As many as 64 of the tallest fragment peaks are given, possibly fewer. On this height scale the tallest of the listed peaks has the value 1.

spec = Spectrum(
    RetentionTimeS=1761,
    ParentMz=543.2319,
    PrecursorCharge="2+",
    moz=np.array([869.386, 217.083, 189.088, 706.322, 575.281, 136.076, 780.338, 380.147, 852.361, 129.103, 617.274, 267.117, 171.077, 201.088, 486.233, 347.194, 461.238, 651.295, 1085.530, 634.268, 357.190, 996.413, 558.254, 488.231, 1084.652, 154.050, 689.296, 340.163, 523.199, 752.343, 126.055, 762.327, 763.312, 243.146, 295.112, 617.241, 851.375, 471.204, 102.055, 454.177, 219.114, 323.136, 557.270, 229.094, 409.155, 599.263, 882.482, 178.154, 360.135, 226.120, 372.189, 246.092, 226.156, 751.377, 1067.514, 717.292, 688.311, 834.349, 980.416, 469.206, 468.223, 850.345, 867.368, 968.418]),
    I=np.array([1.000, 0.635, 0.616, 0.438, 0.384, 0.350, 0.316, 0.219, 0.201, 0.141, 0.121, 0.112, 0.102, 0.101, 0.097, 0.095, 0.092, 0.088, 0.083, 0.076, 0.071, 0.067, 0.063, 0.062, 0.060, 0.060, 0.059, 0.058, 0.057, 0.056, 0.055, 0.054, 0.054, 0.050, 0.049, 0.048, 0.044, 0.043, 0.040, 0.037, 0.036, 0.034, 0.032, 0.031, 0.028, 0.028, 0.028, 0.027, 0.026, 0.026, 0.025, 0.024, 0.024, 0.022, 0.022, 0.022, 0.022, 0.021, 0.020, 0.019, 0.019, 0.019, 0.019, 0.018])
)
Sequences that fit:
- SEYMNNKEA (0.99)
PTMs: none
Chemical formula: C44H68N12O18S
Calculated monoisotopic mass: 1084.4495 Da
Error: -0.3 ppm
Intensity explained: 74%
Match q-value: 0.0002
From protein: Protein Red (IK, Q13123)
Protein positions: 490-498
Ions assigned: 102.055 immonium E, 136.076 immonium Y, 189.088 a2, 201.088 y2-H2O, 217.083 b2, 229.094 int NN, 243.146 int NK, 246.092 int MN, 267.117 int YM-CO, 295.112 int YM, 347.194 y3, 357.190 int NNK, 360.135 int MNN, 372.189 int NKE, 380.147 b3, 409.155 int YMN, 461.238 y4, 486.233 int NNKE, 488.231 int MNNK, 523.199 int YMNN, 557.270 y5-H2O, 558.254 y5-NH3, 575.281 y5, 688.311 y6-H2O, 689.296 y6-NH3, 706.322 y6, 850.345 b7-NH3, 851.375 y7-H2O, 852.361 y7-NH3, 867.368 b7, 869.386 y7, 968.418 a8, 980.416 y8-H2O, 996.413 b8

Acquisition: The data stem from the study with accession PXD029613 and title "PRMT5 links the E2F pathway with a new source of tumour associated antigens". Source species: Homo sapiens. Conditions of this sample: strain: HCT116; material: colon cancer cells. The spectra come from peptides that were not subjected to protease digestion. Spectra from Orbitrap Fusion Lumos.